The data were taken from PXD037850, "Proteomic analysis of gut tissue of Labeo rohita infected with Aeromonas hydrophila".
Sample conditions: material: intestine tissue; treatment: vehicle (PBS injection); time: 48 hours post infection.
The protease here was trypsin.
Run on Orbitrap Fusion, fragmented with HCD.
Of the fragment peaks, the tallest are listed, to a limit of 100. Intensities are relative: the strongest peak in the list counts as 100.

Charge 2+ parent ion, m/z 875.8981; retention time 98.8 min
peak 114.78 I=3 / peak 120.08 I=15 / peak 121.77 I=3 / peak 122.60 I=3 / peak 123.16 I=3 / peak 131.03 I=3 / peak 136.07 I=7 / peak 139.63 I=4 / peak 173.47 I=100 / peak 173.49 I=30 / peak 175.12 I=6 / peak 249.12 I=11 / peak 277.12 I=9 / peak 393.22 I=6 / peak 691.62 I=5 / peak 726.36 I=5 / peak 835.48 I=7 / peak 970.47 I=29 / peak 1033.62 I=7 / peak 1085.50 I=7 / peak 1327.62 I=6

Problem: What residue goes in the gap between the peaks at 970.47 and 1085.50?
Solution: The peaks are 115.03 apart, matching aspartate (D) with residue mass 115.03.

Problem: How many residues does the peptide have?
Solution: The peptide is 15 residues long.

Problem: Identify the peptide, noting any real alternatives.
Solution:
- EFFGGQDPFADFFAR	99%

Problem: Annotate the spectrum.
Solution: 175.12 is y1+; 393.22 is y3+; 726.36 is y6+; 970.47 is y8+; 1085.50 is y9+; 1327.62 is y12+; 277.12 is b2+; 249.12 is a2+; 120.08 is F immonium

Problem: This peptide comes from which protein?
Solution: J domain-containing protein (H4Q32_004154, A0ABQ8N0G8), residues 157 to 171.

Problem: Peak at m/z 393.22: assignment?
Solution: m/z: 393.22 | Ion: y3+ | Description: the last 3 residues (FAR), charge 1+